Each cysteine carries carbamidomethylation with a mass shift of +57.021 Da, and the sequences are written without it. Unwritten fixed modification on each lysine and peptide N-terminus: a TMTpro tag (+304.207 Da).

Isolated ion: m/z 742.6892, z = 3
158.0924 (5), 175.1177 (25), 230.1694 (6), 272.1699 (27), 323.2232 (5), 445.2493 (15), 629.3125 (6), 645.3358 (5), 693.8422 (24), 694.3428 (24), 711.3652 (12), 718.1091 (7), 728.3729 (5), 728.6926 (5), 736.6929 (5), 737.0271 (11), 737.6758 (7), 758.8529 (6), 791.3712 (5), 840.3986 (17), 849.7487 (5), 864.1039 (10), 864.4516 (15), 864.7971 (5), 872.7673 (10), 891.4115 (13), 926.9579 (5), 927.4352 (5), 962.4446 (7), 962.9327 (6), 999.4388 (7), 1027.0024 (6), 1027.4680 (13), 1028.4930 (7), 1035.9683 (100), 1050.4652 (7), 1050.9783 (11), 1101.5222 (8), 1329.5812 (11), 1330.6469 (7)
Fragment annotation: 175.1177 y1; 445.2493 y4; 645.3358 y6; 1101.5222 y10; 629.3125 y11^2+; 693.8422 y12^2+; 711.3652 b3; 840.3986 b4; 791.3712 b10^2+; 891.4115 b12^2+; 962.4446 b14^2+; 158.0924 y1-NH3; 694.3428 b3-NH3; 736.6929 parent-H2O^3+; 737.0271 parent-NH3^3+
Peptide: YNEEERAQQEAEAAQR - confident, 99%
Mods: only the fixed ones; Theoretical neutral mass: 2225.0633 Da; Matched intensity: 38%; Bonds covered: 8 of 15; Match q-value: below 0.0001; Organism: Homo sapiens; Observed mass: 2225.046 Da

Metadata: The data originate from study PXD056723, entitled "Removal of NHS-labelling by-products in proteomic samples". Species listed for the study: Homo sapiens and Bos taurus. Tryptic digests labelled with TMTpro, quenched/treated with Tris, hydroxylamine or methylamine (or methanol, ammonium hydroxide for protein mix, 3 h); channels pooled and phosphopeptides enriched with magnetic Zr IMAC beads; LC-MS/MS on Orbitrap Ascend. Recorded for this sample: strain: Expi293; material: cell line tryptic peptides; treatment: Tris quench. The proteins underwent trypsin digestion. MS instrument: Orbitrap Ascend | fragmentation: HCD.